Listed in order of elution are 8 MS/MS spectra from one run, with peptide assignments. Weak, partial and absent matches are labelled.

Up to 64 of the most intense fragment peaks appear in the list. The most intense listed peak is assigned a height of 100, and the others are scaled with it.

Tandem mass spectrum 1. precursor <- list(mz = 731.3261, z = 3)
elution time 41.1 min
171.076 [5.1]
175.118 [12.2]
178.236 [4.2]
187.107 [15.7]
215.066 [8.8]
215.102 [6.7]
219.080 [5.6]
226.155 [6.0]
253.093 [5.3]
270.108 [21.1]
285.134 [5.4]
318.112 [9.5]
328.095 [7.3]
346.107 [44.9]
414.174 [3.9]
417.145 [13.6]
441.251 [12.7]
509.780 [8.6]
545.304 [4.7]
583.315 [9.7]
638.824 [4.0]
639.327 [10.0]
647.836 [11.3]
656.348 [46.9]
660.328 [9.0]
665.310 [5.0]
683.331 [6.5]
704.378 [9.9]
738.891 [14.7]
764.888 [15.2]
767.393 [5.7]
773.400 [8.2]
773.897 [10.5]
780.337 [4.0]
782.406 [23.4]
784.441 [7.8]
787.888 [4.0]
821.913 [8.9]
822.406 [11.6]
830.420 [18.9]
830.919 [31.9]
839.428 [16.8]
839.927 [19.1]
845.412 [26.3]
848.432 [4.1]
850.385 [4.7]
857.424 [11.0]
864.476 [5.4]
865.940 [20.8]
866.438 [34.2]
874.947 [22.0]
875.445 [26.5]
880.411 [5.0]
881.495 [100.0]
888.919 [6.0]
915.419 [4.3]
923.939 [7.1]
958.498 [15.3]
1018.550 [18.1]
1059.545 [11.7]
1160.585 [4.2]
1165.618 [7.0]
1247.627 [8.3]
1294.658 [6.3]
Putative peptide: [Acetyl]-GDMANSS[Phospho]IEFHPKPQQQR (0.95)
Fragment annotation:
175.118	y1
656.348	y5
784.441	y6
881.495	y7
441.251	y7++
1018.550	y8
509.780	y8++
1165.618	y9
583.315	y9++
1294.658	y10
647.836	y10++
704.378	y11++
923.939	y15++
215.066	b2
346.107	b3
417.145	b4
639.327	y5-NH3
864.476	y7-NH3
638.824	y10-H2O++
738.891	y12-H3PO4++
782.406	y13-H3PO4++
839.428	y14-H3PO4++
874.947	y15-H3PO4++
915.419	y15-NH3++
328.095	b3-H2O
318.112	a3
226.155	internal PK
285.134	internal FH
414.174	internal EFH
839.927	y14-H3PO4++ isotope
875.445	y15-H3PO4++ isotope

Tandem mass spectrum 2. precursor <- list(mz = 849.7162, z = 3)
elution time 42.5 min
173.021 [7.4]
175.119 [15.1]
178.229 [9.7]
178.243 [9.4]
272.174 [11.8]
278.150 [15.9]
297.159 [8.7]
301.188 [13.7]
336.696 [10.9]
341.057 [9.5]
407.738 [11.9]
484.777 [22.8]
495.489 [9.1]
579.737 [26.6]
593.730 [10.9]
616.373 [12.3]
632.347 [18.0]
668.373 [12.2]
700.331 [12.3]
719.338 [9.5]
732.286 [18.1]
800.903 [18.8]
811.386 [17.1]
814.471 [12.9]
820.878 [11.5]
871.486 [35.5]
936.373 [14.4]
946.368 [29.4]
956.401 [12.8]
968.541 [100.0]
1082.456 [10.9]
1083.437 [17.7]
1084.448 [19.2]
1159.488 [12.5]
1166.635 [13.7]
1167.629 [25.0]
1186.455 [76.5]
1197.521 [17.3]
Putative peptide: DDERSEVDGGS[Phospho]GPPTPGPTTTLGPK (0.90)
Fragment annotation:
301.188	y3
616.373	y6
814.471	y8
407.738	y8++
871.486	y9
968.541	y10
484.777	y10++
1166.635	y12
632.347	y13++
732.286	b6
946.368	b8
1186.455	b12-H3PO4
593.730	b12-H3PO4++

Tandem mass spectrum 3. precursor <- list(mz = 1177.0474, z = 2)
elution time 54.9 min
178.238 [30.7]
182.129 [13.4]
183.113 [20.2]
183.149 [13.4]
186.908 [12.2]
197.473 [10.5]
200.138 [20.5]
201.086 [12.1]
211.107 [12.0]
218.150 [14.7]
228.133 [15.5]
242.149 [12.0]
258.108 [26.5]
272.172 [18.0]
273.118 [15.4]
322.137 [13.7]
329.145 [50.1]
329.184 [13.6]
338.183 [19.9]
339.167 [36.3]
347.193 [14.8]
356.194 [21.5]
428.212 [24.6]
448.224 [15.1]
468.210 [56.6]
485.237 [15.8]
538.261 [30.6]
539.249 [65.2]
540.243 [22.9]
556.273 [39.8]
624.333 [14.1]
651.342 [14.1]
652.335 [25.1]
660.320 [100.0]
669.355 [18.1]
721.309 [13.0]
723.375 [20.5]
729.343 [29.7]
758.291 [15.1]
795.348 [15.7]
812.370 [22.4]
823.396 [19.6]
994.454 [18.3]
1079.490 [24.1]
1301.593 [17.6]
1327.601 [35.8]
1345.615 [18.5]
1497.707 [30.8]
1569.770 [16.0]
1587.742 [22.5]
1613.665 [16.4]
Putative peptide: QVQEAIAGISSAAQATS[Phospho]PTDEAK (0.85); else something unlisted (0.15)
Fragment annotation:
218.150	y2
347.193	y3
660.320	y6
228.133	b2
356.194	b3
485.237	b4
556.273	b5
669.355	b6
329.184	y3-H2O
729.343	y7-H3PO4
1345.615	y14-H3PO4
211.107	b2-NH3
338.183	b3-H2O
339.167	b3-NH3
468.210	b4-NH3
538.261	b5-H2O
539.249	b5-NH3
651.342	b6-H2O
652.335	b6-NH3
723.375	b7-NH3
200.138	a2
201.086	internal EA
242.149	internal IAG
258.108	internal QE
329.145	internal QEA
428.212	internal VQEA

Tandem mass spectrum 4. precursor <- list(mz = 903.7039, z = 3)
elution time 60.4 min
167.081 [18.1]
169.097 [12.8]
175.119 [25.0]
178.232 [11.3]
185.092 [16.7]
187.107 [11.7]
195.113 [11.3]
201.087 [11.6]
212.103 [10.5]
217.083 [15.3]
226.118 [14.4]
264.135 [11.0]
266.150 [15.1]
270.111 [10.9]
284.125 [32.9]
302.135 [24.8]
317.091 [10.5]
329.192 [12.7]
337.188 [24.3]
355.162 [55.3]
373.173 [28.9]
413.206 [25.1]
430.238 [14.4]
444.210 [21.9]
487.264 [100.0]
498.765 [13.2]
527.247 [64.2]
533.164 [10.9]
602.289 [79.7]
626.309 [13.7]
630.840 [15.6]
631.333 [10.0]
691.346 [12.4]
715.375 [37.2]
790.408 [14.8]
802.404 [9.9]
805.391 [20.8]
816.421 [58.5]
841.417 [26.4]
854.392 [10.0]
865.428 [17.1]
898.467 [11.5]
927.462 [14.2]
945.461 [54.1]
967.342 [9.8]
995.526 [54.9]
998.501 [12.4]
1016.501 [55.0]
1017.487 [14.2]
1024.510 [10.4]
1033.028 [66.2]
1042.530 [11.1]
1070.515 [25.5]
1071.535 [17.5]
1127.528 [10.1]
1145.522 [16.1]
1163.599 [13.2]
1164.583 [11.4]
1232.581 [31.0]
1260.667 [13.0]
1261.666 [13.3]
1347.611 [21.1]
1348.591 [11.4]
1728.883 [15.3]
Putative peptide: SSC[Carbamidomethyl]SEYS[Phospho]PSPSLDSEAETLDGGPTR (0.35); else SSC[Carbamidomethyl]SEYSPSPS[Phospho]LDSEAETLDGGPTR (0.20); else S[Phospho]SC[Carbamidomethyl]SEYSPSPSLDSEAETLDGGPTR (0.10); else SSC[Carbamidomethyl]S[Phospho]EYSPSPSLDSEAETLDGGPTR (0.10); else something unlisted (0.25)
Fragment annotation (first sequence):
175.119	y1
430.238	y4
487.264	y5
602.289	y6
715.375	y7
816.421	y8
945.461	y9
1016.501	y10
1232.581	y12
1347.611	y13
927.462	y9-H2O
998.501	y10-H2O
1127.528	y11-H2O
317.091	b3-H2O
533.164	b5-H2O
967.342	b9-H3PO4
212.103	internal GGP
284.125	internal AET-H2O
302.135	internal AET
413.206	internal PSLD

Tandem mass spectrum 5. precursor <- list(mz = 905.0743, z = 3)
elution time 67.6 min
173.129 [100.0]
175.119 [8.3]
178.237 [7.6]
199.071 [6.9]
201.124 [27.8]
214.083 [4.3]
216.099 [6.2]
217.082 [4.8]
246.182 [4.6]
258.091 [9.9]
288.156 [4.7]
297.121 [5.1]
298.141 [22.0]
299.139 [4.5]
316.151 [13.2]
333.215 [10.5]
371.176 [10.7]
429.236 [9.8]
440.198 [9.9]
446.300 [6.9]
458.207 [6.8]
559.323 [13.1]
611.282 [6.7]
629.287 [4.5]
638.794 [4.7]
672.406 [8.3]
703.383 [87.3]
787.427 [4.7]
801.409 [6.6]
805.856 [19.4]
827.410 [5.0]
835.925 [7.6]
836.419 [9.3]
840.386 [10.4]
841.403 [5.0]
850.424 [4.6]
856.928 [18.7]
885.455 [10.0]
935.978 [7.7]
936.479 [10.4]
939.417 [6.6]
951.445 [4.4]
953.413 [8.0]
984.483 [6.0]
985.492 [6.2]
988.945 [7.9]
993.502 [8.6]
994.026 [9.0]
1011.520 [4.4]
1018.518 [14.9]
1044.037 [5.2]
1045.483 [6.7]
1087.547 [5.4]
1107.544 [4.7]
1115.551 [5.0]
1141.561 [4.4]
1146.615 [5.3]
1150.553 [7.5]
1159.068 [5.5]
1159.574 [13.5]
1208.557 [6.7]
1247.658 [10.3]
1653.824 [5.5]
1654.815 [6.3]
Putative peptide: SLSGS[Phospho]TNTVSS[Phospho]EGVTKDSIPC[Carbamidomethyl]LSVK (0.20); else SLSGSTNTVS[Phospho]S[Phospho]EGVTKDSIPC[Carbamidomethyl]LSVK (0.20); else SLSGST[Phospho]NTVSS[Phospho]EGVTKDSIPC[Carbamidomethyl]LSVK (0.15); else SLSGSTNT[Phospho]VSS[Phospho]EGVTKDSIPC[Carbamidomethyl]LSVK (0.10); else something unlisted (0.35)
Fragment annotation (first sequence):
246.182	y2
333.215	y3
446.300	y4
703.383	y6
1018.518	y9
1146.615	y10
1247.658	y11
201.124	b2
288.156	b3
801.409	y15-H3PO4++
841.403	y15-H2O++
629.287	b7-H3PO4
173.129	a2
216.099	internal TN
258.091	internal PC[Carbamidomethyl]
298.141	internal DSI-H2O
316.151	internal DSI
371.176	internal IPC[Carbamidomethyl]
458.207	internal SIPC[Carbamidomethyl]

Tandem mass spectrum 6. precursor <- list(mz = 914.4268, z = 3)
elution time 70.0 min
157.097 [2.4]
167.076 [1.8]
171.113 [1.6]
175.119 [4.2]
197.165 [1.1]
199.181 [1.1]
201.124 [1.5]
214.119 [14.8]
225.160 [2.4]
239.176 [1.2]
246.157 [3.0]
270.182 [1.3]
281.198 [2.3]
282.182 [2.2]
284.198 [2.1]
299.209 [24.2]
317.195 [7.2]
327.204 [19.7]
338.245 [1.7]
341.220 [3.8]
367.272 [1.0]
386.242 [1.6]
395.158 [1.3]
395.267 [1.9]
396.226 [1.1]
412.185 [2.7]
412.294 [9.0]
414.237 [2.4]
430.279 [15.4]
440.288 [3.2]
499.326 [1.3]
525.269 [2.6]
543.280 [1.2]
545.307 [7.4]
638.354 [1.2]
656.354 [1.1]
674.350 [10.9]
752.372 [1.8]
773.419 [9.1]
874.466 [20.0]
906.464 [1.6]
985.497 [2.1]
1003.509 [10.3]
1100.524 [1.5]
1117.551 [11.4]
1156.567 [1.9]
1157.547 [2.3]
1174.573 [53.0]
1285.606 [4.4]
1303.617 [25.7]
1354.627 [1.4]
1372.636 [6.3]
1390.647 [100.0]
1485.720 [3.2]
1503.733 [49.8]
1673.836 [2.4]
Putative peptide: VTNLMTGQTANATSLLGT[Phospho]VTDT[Phospho]FPK (0.30); else VTNLMTGQTANATSLLGTVT[Phospho]DT[Phospho]FPK (0.20); else VTNLMTGQTANATSLLGT[Phospho]VT[Phospho]DTFPK (0.05); else something unlisted (0.45)
Fragment annotation (first sequence):
201.124	b2
1303.617	b13
1390.647	b14
1503.733	b15
1673.836	b17
1285.606	b13-H2O
1372.636	b14-H2O
1485.720	b15-H2O
171.113	internal LG

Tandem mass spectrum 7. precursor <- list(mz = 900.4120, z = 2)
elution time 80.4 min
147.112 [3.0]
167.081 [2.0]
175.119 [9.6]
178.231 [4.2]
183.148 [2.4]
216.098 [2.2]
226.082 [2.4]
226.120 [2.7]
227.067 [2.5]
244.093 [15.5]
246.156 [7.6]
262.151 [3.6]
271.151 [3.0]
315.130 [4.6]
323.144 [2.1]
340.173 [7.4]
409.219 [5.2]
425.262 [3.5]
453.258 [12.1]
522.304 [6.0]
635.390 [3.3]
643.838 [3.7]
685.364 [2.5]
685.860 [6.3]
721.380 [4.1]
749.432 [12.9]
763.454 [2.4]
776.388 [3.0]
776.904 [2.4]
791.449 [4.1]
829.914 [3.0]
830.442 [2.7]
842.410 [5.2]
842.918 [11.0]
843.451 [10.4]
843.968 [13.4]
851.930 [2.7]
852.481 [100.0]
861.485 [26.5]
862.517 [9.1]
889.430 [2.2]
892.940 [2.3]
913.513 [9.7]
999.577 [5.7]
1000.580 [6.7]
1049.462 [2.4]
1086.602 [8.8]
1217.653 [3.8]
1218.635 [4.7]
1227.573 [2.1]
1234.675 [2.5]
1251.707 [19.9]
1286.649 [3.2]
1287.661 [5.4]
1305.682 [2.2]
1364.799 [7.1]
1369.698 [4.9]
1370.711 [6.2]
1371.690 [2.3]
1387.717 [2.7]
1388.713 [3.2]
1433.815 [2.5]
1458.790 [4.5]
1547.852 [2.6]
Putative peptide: DQATS[Phospho]MSHINLLFSR (0.95)
Fragment annotation:
175.119	y1
262.151	y2
409.219	y3
522.304	y4
635.390	y5
749.432	y6
862.517	y7
999.577	y8
1086.602	y9
1217.653	y10
244.093	b2
315.130	b3
1286.649	y11-H3PO4
643.838	y11-H3PO4++
1387.717	y12-H3PO4
226.082	b2-H2O
227.067	b2-NH3
216.098	a2
1000.580	y8 isotope
1388.713	y12-H3PO4 isotope

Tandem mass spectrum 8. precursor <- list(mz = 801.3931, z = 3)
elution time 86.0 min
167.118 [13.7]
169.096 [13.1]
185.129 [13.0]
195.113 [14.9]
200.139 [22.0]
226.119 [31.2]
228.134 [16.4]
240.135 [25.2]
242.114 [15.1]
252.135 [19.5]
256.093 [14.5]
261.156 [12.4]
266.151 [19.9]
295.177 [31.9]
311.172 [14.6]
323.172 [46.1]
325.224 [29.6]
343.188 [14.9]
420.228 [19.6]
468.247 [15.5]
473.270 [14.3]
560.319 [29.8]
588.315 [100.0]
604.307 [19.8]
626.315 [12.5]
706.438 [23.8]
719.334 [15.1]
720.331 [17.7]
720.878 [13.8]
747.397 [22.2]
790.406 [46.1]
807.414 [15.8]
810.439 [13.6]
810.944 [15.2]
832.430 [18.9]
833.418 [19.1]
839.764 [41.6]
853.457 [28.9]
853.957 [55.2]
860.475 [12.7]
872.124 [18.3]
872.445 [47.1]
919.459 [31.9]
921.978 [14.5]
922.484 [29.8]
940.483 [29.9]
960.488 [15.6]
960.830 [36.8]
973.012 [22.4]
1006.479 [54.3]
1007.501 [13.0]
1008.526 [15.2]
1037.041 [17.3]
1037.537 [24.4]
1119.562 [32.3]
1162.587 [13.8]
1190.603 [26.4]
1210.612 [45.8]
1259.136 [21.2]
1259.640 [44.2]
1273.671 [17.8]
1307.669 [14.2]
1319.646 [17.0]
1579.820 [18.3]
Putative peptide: GLS[Phospho]LDSAVPEDHQLLGSLTQNK (0.75); else GLSLDS[Phospho]AVPEDHQLLGSLTQNK (0.15)
Fragment annotation (first sequence):
261.156	y2
195.113	y3++
747.397	y7
860.475	y8
1579.820	y14
790.406	y14++
240.135	b3-H3PO4
468.247	b5-H3PO4
626.315	b7-H3PO4
Probable co-eluting peptide: LAVEALSSLDGDLSGR/2 at m/z 801.92, with b2 185.129, y6 604.307, y7 719.334, y10 1006.479, y11 1119.562, y12 1190.603, y13 1319.646

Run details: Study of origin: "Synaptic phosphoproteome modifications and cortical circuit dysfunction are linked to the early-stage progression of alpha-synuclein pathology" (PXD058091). The sample originates from Mus musculus. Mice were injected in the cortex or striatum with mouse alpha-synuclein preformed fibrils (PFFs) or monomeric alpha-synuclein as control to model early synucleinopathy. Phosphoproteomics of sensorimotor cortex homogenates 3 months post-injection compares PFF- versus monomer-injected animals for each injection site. Sample details: strain: C57; material: sensorimotor cortex homogenate; treatment: monomeric alpha-synuclein (control); time: 3 months post-injection; extract: phosphopeptide enrichment (PolyMAC). Protease for the digest: trypsin. Instrument and fragmentation method: Orbitrap Fusion Lumos, HCD.